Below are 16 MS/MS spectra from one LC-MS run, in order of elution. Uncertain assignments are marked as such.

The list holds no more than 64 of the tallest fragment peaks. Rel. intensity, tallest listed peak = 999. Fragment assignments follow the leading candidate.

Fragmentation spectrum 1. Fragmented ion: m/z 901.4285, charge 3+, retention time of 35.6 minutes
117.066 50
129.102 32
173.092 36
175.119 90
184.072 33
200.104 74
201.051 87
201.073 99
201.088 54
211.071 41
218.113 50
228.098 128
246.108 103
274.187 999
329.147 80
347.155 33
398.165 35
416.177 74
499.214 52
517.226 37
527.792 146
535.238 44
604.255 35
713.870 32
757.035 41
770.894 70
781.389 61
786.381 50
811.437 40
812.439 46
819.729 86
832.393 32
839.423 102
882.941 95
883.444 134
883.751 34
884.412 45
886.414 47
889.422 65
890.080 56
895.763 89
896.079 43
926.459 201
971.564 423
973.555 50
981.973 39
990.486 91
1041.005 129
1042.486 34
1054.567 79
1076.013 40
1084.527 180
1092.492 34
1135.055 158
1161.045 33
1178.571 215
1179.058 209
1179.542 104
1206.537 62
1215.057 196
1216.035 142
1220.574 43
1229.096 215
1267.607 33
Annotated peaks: 175.119 is y1 | 274.187 is y2 | 1054.567 is y10 | 527.792 is y10 2+ | 713.870 is y14 2+ | 770.894 is y15 2+ | 839.423 is y16 2+ | 882.941 is y17 2+ | 926.459 is y18 2+ | 990.486 is y19 2+ | 1041.005 is y20 2+ | 1084.527 is y21 2+ | 1135.055 is y22 2+ | 1178.571 is y23 2+ | 1229.096 is y24 2+ | 819.729 is y24 3+ | 246.108 is b2 | 347.155 is b3 | 535.238 is b5 | 1215.057 is b24 2+ | 981.973 is y19-NH3 2+ | 1076.013 is y21-NH3 2+ | 1220.574 is y24-NH3 2+ | 228.098 is b2-H2O | 329.147 is b3-H2O | 416.177 is b4-H2O | 517.226 is b5-H2O | 604.255 is b6-H2O | 1206.537 is b24-NH3 2+ | 117.066 is a1 | 218.113 is a2 | 895.763 is precursor-NH3 3+ | 200.104 is int AQ | 883.444 is y17 2+ isotope
Peptide candidates:
1. [+57.0215]-STTSTSTQSSHNSGLDVAQRPGGDVR	0.75
2. other	0.25

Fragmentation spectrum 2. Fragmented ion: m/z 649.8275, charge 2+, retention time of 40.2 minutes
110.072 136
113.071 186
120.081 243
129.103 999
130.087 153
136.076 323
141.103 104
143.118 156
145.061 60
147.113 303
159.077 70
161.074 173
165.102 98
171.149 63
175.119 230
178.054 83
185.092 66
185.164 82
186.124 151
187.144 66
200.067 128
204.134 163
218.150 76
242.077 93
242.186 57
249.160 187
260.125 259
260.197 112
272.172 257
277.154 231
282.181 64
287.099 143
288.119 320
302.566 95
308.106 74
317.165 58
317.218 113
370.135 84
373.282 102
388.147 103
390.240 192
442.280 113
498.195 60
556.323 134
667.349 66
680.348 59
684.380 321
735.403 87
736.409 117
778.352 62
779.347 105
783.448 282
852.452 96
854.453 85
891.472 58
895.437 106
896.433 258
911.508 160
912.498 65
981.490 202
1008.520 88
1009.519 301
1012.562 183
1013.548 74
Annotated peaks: 175.119 is y1 | 272.172 is y2 | 442.280 is y4 | 556.323 is y5 | 684.380 is y6 | 783.448 is y7 | 911.508 is y8 | 1012.562 is y9 | 287.099 is b2 | 388.147 is b3 | 667.349 is y6-NH3 | 370.135 is b3-H2O | 498.195 is b4-H2O | 145.061 is a1
Peptide candidates:
1. [+57.0215]-DNTQVQNGLPR	0.65
2. D[+57.0215]NTQVQNGLPR	0.10
3. other	0.25
Same sequence; the site is what is uncertain.

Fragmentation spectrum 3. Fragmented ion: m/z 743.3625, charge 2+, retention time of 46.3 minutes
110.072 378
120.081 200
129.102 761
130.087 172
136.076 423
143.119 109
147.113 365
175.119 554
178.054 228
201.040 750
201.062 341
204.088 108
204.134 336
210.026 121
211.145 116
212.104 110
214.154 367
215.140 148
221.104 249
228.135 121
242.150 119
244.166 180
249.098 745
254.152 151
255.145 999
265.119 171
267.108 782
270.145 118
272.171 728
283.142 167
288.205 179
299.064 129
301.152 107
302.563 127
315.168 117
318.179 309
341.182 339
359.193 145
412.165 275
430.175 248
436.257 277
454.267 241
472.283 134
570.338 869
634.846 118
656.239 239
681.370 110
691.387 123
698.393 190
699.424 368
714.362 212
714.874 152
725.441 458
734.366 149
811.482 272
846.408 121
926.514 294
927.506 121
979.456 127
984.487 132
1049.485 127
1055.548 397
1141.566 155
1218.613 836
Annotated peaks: 175.119 is y1 | 288.205 is y2 | 570.338 is y5 | 698.393 is y6 | 811.482 is y7 | 926.514 is y8 | 1055.548 is y9 | 1218.613 is y10 | 267.108 is b2 | 430.175 is b3 | 681.370 is y6-NH3 | 341.182 is y6-NH3 2+ | 249.098 is b2-H2O | 412.165 is b3-H2O | 656.239 is b5-H2O | 283.142 is int QPG | 110.072 is imm(H) | 136.076 is imm(Y)
Peptide candidates:
1. EHYEDLQPGQIR selected as M+1	0.99

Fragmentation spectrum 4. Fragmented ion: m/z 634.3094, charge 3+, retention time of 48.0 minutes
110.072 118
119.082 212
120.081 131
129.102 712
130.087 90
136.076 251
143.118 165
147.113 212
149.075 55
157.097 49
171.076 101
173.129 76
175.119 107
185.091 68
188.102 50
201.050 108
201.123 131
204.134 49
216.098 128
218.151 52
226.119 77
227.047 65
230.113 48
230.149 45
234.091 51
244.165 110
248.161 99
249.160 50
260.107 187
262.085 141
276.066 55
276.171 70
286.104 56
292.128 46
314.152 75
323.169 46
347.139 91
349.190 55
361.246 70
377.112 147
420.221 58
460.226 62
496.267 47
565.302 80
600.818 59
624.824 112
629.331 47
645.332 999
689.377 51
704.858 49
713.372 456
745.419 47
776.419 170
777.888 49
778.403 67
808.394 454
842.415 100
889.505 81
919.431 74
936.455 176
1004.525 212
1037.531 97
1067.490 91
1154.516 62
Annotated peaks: 175.119 is y1 | 565.302 is y11 2+ | 600.818 is y12 2+ | 713.372 is y14 2+ | 777.888 is y15 2+ | 842.415 is y16 2+ | 216.098 is b2 | 704.858 is y14-NH3 2+ | 188.102 is a2
Peptide candidates:
1. NTEEPQASPVSGAWGGRR selected as M+2	0.90

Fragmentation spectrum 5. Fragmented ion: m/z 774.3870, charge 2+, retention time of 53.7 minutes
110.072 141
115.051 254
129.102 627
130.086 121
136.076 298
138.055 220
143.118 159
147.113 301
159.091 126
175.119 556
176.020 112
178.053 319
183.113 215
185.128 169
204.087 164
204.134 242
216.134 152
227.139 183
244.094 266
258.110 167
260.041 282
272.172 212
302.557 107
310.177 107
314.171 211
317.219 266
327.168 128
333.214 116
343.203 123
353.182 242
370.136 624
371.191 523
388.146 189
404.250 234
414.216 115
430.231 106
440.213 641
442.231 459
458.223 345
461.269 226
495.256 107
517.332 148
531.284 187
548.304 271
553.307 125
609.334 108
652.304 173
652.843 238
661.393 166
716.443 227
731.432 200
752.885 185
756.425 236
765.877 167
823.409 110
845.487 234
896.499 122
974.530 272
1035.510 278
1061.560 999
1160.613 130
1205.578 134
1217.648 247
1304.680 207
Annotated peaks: 175.119 is y1 | 716.443 is y6 | 845.487 is y7 | 974.530 is y8 | 1061.560 is y9 | 531.284 is y9 2+ | 1160.613 is y10 | 1217.648 is y11 | 609.334 is y11 2+ | 1304.680 is y12 | 652.843 is y12 2+ | 115.051 is b1 | 244.094 is b2 | 388.146 is b4 | 370.136 is b4-H2O | 765.877 is precursor-NH3 2+
Peptide candidates:
1. [+43.0058]-AESGVSEESLNKVR	0.80
2. other	0.20

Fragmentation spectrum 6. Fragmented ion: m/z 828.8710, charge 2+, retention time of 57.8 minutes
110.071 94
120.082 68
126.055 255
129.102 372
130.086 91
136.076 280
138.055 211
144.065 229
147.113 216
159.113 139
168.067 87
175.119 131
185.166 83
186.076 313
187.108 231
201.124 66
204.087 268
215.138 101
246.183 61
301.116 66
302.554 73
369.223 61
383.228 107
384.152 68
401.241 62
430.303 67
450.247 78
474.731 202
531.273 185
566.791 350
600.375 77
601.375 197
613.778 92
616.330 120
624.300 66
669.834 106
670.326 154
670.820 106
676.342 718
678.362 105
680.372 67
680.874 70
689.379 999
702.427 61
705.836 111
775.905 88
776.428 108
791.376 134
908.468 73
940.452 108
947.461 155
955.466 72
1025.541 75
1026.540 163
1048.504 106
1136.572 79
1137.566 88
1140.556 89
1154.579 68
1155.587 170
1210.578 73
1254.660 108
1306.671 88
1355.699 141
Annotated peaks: 175.119 is y1 | 450.247 is y3 | 676.342 is y5 | 791.376 is y6 | 947.461 is y8 | 1048.504 is y9 | 120.082 is imm(F) | 136.076 is imm(Y)
Peptide candidates:
1. ESYNNTGVDPEFQR selected as M+1	0.90

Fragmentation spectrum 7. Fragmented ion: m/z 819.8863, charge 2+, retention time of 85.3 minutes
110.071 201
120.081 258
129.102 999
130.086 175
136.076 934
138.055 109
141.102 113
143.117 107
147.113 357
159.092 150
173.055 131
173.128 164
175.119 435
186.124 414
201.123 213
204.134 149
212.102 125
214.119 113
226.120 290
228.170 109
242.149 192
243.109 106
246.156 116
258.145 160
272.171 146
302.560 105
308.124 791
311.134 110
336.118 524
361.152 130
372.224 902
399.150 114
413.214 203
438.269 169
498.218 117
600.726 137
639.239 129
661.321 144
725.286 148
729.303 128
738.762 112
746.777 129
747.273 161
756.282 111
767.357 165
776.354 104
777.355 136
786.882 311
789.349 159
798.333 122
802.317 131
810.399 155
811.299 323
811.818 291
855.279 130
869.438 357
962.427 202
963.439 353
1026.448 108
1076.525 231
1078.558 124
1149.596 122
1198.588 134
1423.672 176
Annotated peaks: 147.113 is y1 | 204.134 is y2 | 372.224 is y4 | 869.438 is y9 | 173.055 is b1 | 336.118 is b2 | 129.102 is y1-H2O | 130.086 is y1-NH3 | 186.124 is y2-H2O | 258.145 is y3-NH3 | 639.239 is b5-H2O | 308.124 is a2 | 226.120 is int PAG | 399.150 is int PDDA | 498.218 is int PDDAV | 136.076 is imm(Y)
Peptide candidates:
1. [+57.0215]-DYYGTIPDDAVPAGK	0.35
2. other	0.65

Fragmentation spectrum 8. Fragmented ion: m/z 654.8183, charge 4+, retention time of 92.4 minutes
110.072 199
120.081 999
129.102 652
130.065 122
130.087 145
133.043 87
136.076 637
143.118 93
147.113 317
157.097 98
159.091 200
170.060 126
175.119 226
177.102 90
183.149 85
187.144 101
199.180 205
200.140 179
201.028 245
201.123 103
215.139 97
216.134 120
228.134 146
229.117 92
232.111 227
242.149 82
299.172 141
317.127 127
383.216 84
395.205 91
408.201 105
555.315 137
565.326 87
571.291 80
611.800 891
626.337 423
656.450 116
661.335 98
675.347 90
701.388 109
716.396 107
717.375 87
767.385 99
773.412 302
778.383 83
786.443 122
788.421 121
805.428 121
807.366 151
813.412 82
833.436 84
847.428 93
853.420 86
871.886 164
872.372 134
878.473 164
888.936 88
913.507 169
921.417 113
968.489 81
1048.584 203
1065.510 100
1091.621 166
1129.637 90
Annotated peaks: 175.119 is y1 | 383.216 is y3 | 611.800 is y11 2+ | 408.201 is y11 3+ | 807.366 is y14 2+ | 871.886 is y15 2+ | 921.417 is y16 2+ | 555.315 is b5 | 626.337 is b6 | 773.412 is b7 | 110.072 is imm(H) | 120.081 is imm(F)
Peptide candidates:
1. RGPPFAFVEFEDPRDADDAVHAR selected as M+2	0.90

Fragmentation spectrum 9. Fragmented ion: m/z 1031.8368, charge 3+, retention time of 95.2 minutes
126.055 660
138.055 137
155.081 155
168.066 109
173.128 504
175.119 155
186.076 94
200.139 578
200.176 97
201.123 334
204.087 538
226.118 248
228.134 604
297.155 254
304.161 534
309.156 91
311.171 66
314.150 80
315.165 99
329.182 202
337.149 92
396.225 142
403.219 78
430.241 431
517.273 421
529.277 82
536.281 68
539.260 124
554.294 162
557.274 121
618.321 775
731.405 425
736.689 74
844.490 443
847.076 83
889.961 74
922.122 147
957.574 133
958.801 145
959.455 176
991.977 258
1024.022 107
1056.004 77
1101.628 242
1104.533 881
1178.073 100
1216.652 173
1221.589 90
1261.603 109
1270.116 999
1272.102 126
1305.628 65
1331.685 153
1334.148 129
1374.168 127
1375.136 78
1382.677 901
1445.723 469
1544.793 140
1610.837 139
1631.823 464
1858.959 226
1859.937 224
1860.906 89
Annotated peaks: 175.119 is y1 | 304.161 is y2 | 991.977 is y18 2+ | 1056.004 is y20 2+ | 1104.533 is y21 2+ | 1178.073 is y22 2+ | 1221.589 is y23 2+ | 1270.116 is y24 2+ | 1305.628 is y25 2+ | 1334.148 is y26 2+ | 1382.677 is y27 2+ | 201.123 is b2 | 329.182 is b3 | 554.294 is b6 | 557.274 is y4-H2O | 1261.603 is y24-NH3 2+ | 1374.168 is y27-NH3 2+ | 311.171 is b3-H2O | 536.281 is b6-H2O | 1445.723 is b15-H2O | 173.128 is a2 | 226.118 is int PGA | 297.155 is int APQ | 396.225 is int LQPG
Peptide candidates:
1. SLQPGAPSFPGAPQQNGGWSVNPSVGRDER selected as M+1	0.90

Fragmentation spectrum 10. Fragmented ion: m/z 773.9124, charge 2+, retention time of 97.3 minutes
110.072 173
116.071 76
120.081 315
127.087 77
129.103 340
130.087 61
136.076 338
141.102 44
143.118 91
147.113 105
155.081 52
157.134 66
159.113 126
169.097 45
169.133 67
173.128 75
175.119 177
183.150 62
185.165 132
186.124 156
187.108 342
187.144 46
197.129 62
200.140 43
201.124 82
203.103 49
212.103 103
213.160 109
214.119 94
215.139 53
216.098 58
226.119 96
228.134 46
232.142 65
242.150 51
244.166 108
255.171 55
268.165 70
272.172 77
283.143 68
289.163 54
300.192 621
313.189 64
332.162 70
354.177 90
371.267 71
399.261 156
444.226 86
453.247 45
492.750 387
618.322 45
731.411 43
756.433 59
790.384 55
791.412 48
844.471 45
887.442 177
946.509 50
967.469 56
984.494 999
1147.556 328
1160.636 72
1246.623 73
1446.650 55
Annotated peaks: 175.119 is y1 | 232.142 is y2 | 289.163 is y3 | 790.384 is y7 | 887.442 is y8 | 444.226 is y8 2+ | 984.494 is y9 | 492.750 is y9 2+ | 1147.556 is y10 | 1246.623 is y11 | 187.108 is b2 | 300.192 is b3 | 399.261 is b4 | 756.433 is b7 | 967.469 is y9-NH3 | 169.097 is b2-H2O | 159.113 is a2 | 371.267 is a4 | 169.133 is int PV-CO | 185.165 is int VL-CO | 197.129 is int PV | 213.160 is int VL | 136.076 is imm(Y)
Peptide candidates:
1. SVLVYPPVC[+57.0215]LEGGR selected as M+1	0.99

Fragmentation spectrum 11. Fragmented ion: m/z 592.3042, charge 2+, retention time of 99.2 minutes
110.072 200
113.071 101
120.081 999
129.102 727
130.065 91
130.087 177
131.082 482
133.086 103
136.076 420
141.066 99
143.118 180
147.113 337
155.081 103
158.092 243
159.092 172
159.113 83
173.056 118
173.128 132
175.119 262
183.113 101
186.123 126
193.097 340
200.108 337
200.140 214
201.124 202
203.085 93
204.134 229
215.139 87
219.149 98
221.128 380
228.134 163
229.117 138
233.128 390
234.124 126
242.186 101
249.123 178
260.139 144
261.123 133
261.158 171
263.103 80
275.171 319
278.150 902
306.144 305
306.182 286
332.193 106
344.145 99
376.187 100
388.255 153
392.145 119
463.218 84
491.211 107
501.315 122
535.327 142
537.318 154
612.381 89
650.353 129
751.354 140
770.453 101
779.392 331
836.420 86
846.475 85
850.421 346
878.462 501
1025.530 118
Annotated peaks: 147.113 is y1 | 204.134 is y2 | 275.171 is y3 | 388.255 is y4 | 535.327 is y5 | 650.353 is y6 | 779.392 is y7 | 878.462 is y8 | 1025.530 is y9 | 306.144 is b2 | 129.102 is y1-H2O | 130.087 is y1-NH3 | 186.123 is y2-H2O | 131.082 is a1 | 278.150 is a2 | 344.145 is int VED | 376.187 is int FVE | 392.145 is int EDF | 491.211 is int FVED | 120.081 is imm(F)
Peptide candidates:
1. [+57.0215]-TFVEDFLAGK	0.75
2. other	0.25

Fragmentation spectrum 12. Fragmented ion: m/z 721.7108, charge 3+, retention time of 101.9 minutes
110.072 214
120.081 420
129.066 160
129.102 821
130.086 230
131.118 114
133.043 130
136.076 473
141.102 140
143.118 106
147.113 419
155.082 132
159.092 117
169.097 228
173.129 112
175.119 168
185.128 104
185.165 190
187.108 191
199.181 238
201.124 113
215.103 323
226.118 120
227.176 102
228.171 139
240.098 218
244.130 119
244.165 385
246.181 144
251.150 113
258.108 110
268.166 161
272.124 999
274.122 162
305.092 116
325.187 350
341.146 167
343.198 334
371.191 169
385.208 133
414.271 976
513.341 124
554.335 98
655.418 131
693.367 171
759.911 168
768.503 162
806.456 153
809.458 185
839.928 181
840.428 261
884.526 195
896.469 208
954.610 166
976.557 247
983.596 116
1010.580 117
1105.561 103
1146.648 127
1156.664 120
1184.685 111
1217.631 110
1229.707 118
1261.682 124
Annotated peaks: 147.113 is y1 | 246.181 is y2 | 414.271 is y4 | 513.341 is y5 | 884.526 is y8 | 983.596 is y9 | 1146.648 is y10 | 1261.682 is y11 | 759.911 is y14 2+ | 839.928 is y15 2+ | 896.469 is y16 2+ | 215.103 is b2 | 272.124 is b3 | 371.191 is b4 | 129.102 is y1-H2O | 130.086 is y1-NH3 | 228.171 is y2-H2O | 187.108 is a2 | 244.130 is a3 | 343.198 is a4 | 268.166 is int VPA | 305.092 is int C[+57.0215]SG | 385.208 is int DGVL | 133.043 is imm(C(cam)) | 136.076 is imm(Y) | 840.428 is y15 2+ isotope
Peptide candidates:
1. VDGVLC[+57.0215]SGLDYVENKVPAVK selected as M+1	0.99

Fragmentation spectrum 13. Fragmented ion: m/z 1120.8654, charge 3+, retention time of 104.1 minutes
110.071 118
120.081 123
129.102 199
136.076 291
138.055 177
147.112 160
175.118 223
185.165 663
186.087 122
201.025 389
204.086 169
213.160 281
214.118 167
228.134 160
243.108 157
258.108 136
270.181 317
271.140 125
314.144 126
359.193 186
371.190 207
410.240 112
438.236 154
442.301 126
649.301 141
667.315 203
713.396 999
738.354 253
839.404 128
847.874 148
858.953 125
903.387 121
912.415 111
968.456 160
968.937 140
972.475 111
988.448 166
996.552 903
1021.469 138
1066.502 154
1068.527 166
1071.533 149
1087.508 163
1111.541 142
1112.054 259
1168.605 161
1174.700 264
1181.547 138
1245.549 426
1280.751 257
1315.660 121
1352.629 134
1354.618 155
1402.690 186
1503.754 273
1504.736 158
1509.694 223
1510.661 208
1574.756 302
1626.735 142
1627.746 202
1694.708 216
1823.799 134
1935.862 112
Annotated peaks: 147.112 is y1 | 359.193 is y3 | 713.396 is y6 | 988.448 is y8 | 1087.508 is y9 | 1694.708 is y14 | 847.874 is y14 2+ | 1935.862 is y16 | 968.456 is y16 2+ | 1181.547 is y20 2+ | 1352.629 is y23 2+ | 1509.694 is y26 2+ | 213.160 is b2 | 270.181 is b3 | 1111.541 is b11 | 129.102 is y1-H2O | 903.387 is y15-NH3 2+ | 1066.502 is y18-NH3 2+ | 438.236 is b5-NH3 | 185.165 is a2 | 228.134 is int VGA | 243.108 is int GAN | 314.144 is int QGQ | 120.081 is imm(F)
Peptide candidates:
1. LVGANAENDLNVNVIQGQFC[+57.0215]DVC[+57.0215]DPTRPDK selected as M+2	0.90

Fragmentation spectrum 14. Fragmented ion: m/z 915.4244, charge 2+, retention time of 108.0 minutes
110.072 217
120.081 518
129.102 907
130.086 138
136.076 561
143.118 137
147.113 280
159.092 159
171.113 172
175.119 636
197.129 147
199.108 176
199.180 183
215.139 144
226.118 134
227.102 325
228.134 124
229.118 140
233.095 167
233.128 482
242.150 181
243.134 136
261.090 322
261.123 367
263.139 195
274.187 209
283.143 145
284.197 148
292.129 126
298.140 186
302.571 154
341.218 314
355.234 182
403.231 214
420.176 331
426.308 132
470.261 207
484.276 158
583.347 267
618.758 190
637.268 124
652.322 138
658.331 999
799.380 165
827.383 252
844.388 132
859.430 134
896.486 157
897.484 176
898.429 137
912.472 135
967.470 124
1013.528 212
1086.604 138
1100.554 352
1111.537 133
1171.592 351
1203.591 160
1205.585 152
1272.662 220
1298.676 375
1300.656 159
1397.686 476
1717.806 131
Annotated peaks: 175.119 is y1 | 274.187 is y2 | 652.322 is y5 | 912.472 is y7 | 1013.528 is y8 | 1100.554 is y9 | 1171.592 is y10 | 1397.686 is y12 | 261.090 is b2 | 233.095 is a2 | 298.140 is int PEA | 120.081 is imm(F)
Peptide candidates:
1. MEGNPEASTLFC[+57.0215]FAVR selected as M+1	0.99

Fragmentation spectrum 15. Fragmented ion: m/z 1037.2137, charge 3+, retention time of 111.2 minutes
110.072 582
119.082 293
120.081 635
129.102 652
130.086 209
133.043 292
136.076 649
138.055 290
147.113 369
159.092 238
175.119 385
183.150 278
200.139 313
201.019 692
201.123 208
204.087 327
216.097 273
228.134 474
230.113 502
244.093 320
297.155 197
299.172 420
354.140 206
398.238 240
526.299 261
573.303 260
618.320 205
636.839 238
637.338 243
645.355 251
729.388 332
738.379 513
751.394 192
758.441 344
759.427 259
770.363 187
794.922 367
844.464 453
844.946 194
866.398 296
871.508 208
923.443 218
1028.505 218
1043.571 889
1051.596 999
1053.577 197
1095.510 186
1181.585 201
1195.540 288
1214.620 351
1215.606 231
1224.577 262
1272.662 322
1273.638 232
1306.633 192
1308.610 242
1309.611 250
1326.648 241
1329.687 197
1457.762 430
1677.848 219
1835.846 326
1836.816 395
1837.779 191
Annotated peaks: 175.119 is y1 | 573.303 is y5 | 1195.540 is y10 | 1308.610 is y11 | 244.093 is b2 | 738.379 is b13 2+ | 794.922 is b14 2+ | 844.464 is b15 2+ | 1457.762 is b13-H2O | 216.097 is a2 | 110.072 is imm(H) | 136.076 is imm(Y) | 1309.611 is y11 isotope
Peptide candidates:
1. DQLTPVKIENAEHLVLITEYNDLGNNR selected as M+1	0.75
2. NIAVVSGQPAKFEC[+57.0215]IVQSEPPPNILWSK selected as M+1	0.10
3. other	0.15
More than one peptide fits the precursor and some of the fragments.

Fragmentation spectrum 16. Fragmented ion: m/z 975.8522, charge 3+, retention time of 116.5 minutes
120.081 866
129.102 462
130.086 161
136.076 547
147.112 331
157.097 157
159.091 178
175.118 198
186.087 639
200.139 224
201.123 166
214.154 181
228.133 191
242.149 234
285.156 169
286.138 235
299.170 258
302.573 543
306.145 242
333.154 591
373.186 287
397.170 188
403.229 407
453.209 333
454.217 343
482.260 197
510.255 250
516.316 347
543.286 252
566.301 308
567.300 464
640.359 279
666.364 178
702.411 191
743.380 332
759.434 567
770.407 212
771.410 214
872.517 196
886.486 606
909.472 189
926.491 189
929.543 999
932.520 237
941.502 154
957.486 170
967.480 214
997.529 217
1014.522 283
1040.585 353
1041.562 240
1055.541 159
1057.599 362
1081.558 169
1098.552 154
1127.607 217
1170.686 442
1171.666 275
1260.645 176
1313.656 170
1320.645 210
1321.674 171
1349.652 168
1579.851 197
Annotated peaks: 147.112 is y1 | 403.229 is y4 | 516.316 is y5 | 702.411 is y7 | 759.434 is y8 | 872.517 is y9 | 929.543 is y10 | 1057.599 is y11 | 1170.686 is y12 | 242.149 is b2 | 299.170 is b3 | 640.359 is b6 | 926.491 is b9 | 997.529 is b10 | 129.102 is y1-H2O | 130.086 is y1-NH3 | 200.139 is y2-H2O | 201.123 is y2-NH3 | 397.170 is b4-NH3 | 510.255 is b5-NH3 | 909.472 is b9-NH3 | 1081.558 is b11-NH3 | 214.154 is a2 | 228.133 is int GLG | 286.138 is int LGD
Peptide candidates:
1. QLGDILSQAATGDN[+0.9840]AGQILQGLGSVLGQAK selected as M+1	0.65
2. QLGDILSQAATGDNAGQ[+0.9840]ILQGLGSVLGQAK selected as M+1	0.15
3. QLGDILSQAATGDNAGQILQGLGSVLGQAK selected as M+2	0.15
The 1 Da shift has two readings: isotope or deamidation.

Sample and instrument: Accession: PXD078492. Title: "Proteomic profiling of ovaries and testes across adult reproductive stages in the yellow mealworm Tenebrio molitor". The biological material was derived from Tenebrio molitor. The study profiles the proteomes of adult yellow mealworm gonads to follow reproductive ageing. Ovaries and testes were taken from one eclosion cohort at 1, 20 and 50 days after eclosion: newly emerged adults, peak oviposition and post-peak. Gonad proteins digested to peptides; EASY-nLC 1200 with C18 trap and 15 cm analytical column, 120-min gradient, Q Exactive HF, data-dependent acquisition. Sample details: material: ovary; time: 1 days post-eclosion. The peptides come from proteins digested with trypsin. The fragmentation method was HCD, and the measurements were made on Q Exactive HF.